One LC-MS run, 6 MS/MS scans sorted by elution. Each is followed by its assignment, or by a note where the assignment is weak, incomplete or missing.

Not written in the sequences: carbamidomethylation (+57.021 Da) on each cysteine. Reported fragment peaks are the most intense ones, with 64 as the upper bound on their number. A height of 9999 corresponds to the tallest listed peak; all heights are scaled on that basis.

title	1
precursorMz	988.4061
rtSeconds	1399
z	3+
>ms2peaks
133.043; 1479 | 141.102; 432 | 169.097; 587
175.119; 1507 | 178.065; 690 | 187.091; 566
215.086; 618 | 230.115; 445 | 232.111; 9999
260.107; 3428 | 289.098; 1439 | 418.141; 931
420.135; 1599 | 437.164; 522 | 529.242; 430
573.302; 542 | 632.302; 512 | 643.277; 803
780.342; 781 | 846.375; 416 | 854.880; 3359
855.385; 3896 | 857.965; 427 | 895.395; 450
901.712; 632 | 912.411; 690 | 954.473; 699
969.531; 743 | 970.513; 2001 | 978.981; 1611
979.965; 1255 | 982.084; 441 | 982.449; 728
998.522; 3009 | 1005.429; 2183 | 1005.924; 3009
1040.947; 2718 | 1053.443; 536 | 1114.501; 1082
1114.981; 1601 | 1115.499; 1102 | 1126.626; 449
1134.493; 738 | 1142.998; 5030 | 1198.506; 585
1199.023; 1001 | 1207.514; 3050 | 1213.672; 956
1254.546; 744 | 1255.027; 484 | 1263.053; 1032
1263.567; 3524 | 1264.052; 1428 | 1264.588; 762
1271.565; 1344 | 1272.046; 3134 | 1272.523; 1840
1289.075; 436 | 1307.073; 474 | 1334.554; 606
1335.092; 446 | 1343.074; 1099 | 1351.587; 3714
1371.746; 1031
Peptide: CVCQEGFAGEDCREPLCLHNCHGR isolated at M+2, 90%; alternatively CVCQ(+0.98)EGFAGEDCREPLCLHNCHGR isolated at M+1, 5%
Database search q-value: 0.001
From protein: Tenascin (TNC, F1MRZ6)
Protein positions: 268-291
Observed mass: 2962.196 Da (M+2 peak)
Identified fragments (best match): 133.043: a1; 175.119: y1; 232.111: a2; 260.107: b2; 289.098: int. CQ; 418.141: int. CQE; 420.135: b3; 632.302: y10++; 643.277: y5; 780.342: y6; 846.375: y13-NH3++; 854.880: y13++; 855.385: y13++ isotope; 912.411: y14++; 982.084: parent-NH3+++; 1005.429: y16++; 1005.924: y16++ isotope; 1040.947: y17++; 1053.443: y8; 1114.501: y18++; 1134.493: y19-NH3++; 1142.998: y19++; 1198.506: y20-H2O++; 1199.023: y20-NH3++; 1207.514: y20++; 1263.053: y21-NH3++; 1263.567: y10; 1271.565: y21++

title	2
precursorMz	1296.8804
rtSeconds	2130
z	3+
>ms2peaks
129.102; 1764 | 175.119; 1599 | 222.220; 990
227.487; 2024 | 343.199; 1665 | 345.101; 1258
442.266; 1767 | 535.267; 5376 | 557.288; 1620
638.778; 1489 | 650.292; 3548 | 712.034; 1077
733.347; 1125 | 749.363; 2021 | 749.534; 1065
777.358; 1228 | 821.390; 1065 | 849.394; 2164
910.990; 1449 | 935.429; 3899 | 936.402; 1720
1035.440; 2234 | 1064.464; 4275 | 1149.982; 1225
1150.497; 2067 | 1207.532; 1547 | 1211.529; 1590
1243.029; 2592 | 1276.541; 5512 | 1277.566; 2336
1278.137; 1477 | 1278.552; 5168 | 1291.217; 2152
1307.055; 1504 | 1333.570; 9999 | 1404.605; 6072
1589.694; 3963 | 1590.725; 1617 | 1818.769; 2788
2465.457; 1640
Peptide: KVDVDEYDENKFVDEEDGGDGQAGPDEGEVDSCLR isolated at M+1, 85%
From protein: Actin-related protein 2/3 complex subunit 5 (ARPC5, G3MXC8)
Protein positions: 13-47
Observed mass: 3887.619 Da (M+1 peak)
Identified fragments: 175.119: y1; 343.199: b3; 442.266: b4; 535.267: y4; 557.288: b5; 638.778: y11++; 650.292: y5; 749.363: y6; 849.394: b7; 935.429: y8; 1035.440: b17++; 1064.464: y9; 1149.982: b20++; 1276.541: y11; 1333.570: y12; 1404.605: y13; 1589.694: y15; 1818.769: y18

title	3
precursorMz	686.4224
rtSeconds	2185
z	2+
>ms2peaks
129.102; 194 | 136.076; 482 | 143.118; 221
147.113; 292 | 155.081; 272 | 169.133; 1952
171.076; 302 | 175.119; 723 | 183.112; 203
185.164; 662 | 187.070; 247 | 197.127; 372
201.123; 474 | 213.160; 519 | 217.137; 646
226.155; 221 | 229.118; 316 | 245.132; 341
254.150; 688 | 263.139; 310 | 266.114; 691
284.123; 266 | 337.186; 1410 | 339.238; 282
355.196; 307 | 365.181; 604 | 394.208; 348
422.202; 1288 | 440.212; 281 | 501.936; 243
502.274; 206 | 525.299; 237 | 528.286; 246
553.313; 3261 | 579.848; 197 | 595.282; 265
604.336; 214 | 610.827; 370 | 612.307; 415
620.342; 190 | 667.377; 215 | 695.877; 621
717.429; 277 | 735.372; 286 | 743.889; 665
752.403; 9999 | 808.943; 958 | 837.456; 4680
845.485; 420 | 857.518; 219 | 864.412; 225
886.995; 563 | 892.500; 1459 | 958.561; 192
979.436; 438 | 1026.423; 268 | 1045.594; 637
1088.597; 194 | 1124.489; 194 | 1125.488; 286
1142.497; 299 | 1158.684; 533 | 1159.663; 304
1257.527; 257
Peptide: VIISLQLTAEKR isolated at M+1, 90%
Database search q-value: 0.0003
Observed mass: 1370.830 Da (M+1 peak)
Identified fragments: 175.119: y1; 185.164: a2; 213.160: b2; 579.848: y10++; 604.336: y5; 717.429: y6; 845.485: y7; 958.561: y8; 1045.594: y9; 1158.684: y10

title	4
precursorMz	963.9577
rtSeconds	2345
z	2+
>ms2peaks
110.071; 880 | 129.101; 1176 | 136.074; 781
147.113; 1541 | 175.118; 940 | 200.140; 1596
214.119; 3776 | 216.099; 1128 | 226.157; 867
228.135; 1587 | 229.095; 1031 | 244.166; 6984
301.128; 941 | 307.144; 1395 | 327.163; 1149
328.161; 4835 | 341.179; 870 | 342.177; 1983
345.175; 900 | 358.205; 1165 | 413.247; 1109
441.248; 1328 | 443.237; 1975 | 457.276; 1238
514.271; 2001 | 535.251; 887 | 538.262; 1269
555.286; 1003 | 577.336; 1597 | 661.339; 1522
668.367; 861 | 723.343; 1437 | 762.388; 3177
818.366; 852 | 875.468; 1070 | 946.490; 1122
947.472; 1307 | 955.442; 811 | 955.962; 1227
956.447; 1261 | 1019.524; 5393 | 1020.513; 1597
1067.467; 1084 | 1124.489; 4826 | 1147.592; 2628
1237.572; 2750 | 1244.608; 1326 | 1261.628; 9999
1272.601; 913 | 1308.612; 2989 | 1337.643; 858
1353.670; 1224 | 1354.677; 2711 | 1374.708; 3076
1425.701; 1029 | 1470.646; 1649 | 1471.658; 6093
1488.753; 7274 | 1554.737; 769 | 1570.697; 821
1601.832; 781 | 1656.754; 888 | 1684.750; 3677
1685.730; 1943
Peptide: NTGTEAPDYLATVDVNPK + a sodium ion in place of a proton (+21.982 Da) (site open), 40%
Observed mass: 1925.901 Da
Identified fragments: 129.101: y1-H2O; 136.074: Y immonium; 147.113: y1; 216.099: b2; 226.157: y2-H2O; 244.166: y2; 341.179: y3-NH3; 358.205: y3; 457.276: y4; 955.442: parent-NH3++; 1353.670: y12; 1470.646: b14

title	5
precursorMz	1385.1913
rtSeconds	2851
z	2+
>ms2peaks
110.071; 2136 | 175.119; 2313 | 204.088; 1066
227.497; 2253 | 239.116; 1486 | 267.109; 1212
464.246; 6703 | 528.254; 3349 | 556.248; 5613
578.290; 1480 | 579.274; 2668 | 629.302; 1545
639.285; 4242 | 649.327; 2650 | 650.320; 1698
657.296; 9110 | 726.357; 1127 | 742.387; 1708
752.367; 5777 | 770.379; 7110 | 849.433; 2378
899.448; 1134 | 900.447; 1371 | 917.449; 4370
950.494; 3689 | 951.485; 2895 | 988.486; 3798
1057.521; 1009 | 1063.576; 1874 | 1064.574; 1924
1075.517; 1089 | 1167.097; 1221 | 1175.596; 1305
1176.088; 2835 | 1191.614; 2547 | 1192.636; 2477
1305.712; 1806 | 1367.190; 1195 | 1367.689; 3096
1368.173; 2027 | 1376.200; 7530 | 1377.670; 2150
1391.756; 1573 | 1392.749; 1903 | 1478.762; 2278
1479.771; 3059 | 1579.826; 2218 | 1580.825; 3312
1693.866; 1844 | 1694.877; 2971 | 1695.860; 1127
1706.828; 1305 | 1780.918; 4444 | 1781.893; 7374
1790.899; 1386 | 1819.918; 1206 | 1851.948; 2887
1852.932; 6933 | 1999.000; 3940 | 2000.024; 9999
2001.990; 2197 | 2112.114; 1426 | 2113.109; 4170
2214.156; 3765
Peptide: FAAEHTIFASNTSSLQ(+0.98)ITSLANSTTR, 95%
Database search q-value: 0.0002
Observed mass: 2768.368 Da
Identified fragments: 110.071: H immonium; 175.119: y1; 239.116: int. HT; 267.109: int. EH; 464.246: y4; 528.254: a5; 556.248: b5; 578.290: y5; 629.302: a6; 639.285: b6-H2O; 649.327: y6; 657.296: b6; 742.387: a7; 752.367: b7-H2O; 770.379: b7; 849.433: y8; 899.448: b8-H2O; 917.449: b8; 950.494: y9; 988.486: b9; 1057.521: b10-H2O; 1063.576: y10; 1064.574: y10 isotope; 1075.517: b10; 1167.097: y22-H2O++; 1175.596: y11-NH3; 1176.088: y22++; 1192.636: y11; 1305.712: y12; 1376.200: parent-H2O++; 1377.670: b13; 1392.749: y13; 1479.771: y14; 1580.825: y15; 1694.877: y16; 1706.828: b16; 1781.893: y17; 1819.918: b17; 1852.932: y18; 2000.024: y19; 2113.109: y20; 2214.156: y21

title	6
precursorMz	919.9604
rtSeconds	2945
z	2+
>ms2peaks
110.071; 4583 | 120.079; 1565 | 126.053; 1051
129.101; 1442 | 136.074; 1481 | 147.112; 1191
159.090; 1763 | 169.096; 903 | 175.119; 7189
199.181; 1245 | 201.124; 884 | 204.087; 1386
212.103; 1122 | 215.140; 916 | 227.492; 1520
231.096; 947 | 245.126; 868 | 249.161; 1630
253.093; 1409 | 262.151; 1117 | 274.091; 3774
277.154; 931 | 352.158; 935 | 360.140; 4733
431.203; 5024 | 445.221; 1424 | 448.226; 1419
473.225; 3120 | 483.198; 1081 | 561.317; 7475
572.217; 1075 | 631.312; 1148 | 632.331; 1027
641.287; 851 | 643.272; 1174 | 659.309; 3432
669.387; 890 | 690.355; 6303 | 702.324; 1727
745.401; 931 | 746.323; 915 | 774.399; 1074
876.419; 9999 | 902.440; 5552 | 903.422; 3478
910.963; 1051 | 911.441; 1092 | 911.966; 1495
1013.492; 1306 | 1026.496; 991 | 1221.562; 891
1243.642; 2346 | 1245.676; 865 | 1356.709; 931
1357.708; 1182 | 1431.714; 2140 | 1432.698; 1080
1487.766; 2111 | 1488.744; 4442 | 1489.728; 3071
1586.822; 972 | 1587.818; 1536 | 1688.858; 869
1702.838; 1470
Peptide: HN(+0.98)VMISTEWAAPNVLR, 45%
Observed mass: 1837.906 Da
Identified fragments: 110.071: H immonium; 159.090: W immonium; 175.119: y1; 253.093: b2; 352.158: b3; 483.198: b4; 910.963: parent-H2O++; 911.441: parent-NH3++; 1243.642: y11; 1356.709: y12; 1357.708: y12 isotope; 1487.766: y13; 1586.822: y14; 1587.818: y14 isotope

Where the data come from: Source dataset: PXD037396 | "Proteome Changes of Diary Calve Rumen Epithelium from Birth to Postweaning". The sample comes from Bos taurus. Recorded for this sample: strain: Holstein; material: rumen epithelium. Proteolysis was carried out with trypsin. Acquisition: HCD on Q Exactive HF.